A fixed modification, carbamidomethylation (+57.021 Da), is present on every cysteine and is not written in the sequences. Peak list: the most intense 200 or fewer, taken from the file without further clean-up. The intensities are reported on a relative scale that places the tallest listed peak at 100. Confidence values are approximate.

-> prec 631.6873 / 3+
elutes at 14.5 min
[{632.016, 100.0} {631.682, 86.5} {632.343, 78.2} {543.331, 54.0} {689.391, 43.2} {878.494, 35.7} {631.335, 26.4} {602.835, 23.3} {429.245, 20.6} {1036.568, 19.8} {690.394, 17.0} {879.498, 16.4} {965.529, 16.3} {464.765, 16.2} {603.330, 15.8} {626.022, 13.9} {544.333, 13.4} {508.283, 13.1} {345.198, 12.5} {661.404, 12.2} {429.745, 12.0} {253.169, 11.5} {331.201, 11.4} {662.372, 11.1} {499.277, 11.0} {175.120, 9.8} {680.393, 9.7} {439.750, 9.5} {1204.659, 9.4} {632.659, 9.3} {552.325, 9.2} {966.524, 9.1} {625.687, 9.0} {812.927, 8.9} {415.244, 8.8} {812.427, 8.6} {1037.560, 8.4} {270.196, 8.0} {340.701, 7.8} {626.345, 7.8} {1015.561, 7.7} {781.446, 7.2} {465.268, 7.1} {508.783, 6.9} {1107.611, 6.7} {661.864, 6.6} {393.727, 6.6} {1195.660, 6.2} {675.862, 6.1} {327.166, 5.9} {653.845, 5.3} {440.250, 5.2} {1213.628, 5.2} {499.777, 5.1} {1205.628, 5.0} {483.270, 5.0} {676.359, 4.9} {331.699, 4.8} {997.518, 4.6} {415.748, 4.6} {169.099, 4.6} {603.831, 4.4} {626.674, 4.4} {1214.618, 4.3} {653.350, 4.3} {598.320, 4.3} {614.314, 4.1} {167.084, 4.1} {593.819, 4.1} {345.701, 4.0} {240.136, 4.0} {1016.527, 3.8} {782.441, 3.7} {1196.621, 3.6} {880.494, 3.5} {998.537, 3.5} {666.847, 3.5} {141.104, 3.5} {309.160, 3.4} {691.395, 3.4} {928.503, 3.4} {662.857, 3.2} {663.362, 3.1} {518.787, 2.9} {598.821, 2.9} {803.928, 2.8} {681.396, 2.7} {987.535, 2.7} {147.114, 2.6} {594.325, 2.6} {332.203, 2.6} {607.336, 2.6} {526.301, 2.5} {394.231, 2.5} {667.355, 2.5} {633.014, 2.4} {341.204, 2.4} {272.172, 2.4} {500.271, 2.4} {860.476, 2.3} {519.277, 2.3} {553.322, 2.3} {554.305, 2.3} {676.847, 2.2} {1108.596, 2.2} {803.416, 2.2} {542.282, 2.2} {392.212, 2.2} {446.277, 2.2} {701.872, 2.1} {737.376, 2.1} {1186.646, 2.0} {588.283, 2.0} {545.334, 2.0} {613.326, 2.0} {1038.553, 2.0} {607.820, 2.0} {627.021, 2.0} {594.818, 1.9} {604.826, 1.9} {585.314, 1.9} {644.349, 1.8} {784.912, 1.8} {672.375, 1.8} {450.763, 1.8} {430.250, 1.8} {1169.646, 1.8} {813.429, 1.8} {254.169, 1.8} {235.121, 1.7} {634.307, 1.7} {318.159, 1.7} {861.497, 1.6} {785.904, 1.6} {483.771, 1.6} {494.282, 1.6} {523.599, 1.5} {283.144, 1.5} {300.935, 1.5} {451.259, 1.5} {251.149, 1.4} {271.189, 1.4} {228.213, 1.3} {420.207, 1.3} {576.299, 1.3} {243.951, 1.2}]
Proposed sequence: IRPGQHPAASPTHPSAIR (99%)
PTMs: none
Elemental formula: C82H133N29O23
Calculated monoisotopic mass: 1892.0129 Da
Intensity explained: 71%
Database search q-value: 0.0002
Source protein: Kinesin-1 heavy chain (KIF5B, P33176)
Protein positions: 924-941
Observed mass: 1892.040 Da
Order not shown by the fragments: I1-R2, P3-Q5, S15-A16
Interpreted peaks:
m/z 175.120: y1+
m/z 446.277: y4+
m/z 543.331: y5+
m/z 272.172: y5++
m/z 680.393: y6+
m/z 340.701: y6++
m/z 781.446: y7+
m/z 878.494: y8+
m/z 439.750: y8++
m/z 965.529: y9+
m/z 483.270: y9++
m/z 1036.568: y10+
m/z 518.787: y10++
m/z 1107.611: y11+
m/z 554.305: y11++
m/z 1204.659: y12+
m/z 602.835: y12++
m/z 812.427: y16++
m/z 270.196: b2+
m/z 552.325: b5+
m/z 689.391: b6+
m/z 345.198: b6++
m/z 393.727: b7++
m/z 429.245: b8++
m/z 464.765: b9++
m/z 1015.561: b10+
m/z 508.283: b10++
m/z 607.336: b12++
m/z 675.862: b13++
m/z 803.416: b16++
m/z 526.301: y5-NH3+
m/z 662.372: y6-H2O+
m/z 331.699: y6-H2O++
m/z 860.476: y8-H2O+
m/z 1186.646: y12-H2O+
m/z 593.819: y12-H2O++
m/z 662.857: y13-NH3++
m/z 803.928: y16-NH3++
m/z 253.169: b2-NH3+
m/z 672.375: b6-NH3+
m/z 998.537: b10-NH3+
m/z 499.277: b10-H2O++
m/z 1195.660: b12-H2O+
m/z 1196.621: b12-NH3+
m/z 598.320: b12-H2O++
m/z 666.847: b13-H2O++
m/z 625.687: parent-H2O+++
m/z 626.022: parent-NH3+++
m/z 631.682: parent+++
m/z 141.104: internal PA-CO
m/z 169.099: internal PA
m/z 235.121: internal HP
m/z 240.136: internal PAA
m/z 283.144: internal PGQ
m/z 332.203: y6-H2O++ isotope
m/z 341.204: y6++ isotope
m/z 345.701: b6++ isotope
m/z 394.231: b7++ isotope
m/z 429.745: b8++ isotope
m/z 430.250: b8++ 2nd isotope
m/z 440.250: y8++ isotope
m/z 465.268: b9++ isotope
m/z 483.771: y9++ isotope
m/z 499.777: b10-H2O++ isotope
m/z 508.783: b10++ isotope
m/z 544.333: y5+ isotope
m/z 545.334: y5+ 2nd isotope
m/z 594.325: y12-H2O++ isotope
m/z 598.821: b12-H2O++ isotope
m/z 632.016: parent+++ isotope
m/z 663.362: y13-NH3++ isotope
m/z 676.359: b13++ isotope
m/z 681.396: y6+ isotope
m/z 690.394: b6+ isotope
m/z 691.395: b6+ 2nd isotope
m/z 812.927: y16++ isotope
m/z 813.429: y16++ 2nd isotope
m/z 879.498: y8+ isotope
m/z 880.494: y8+ 2nd isotope
m/z 966.524: y9+ isotope

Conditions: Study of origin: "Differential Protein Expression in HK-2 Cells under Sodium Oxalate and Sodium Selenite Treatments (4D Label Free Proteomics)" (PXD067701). Taxon: Homo sapiens. The sample: strain: HK-2; material: cells. Proteolysis was carried out with trypsin. Fragment spectra were generated by HCD and measured on Q Exactive.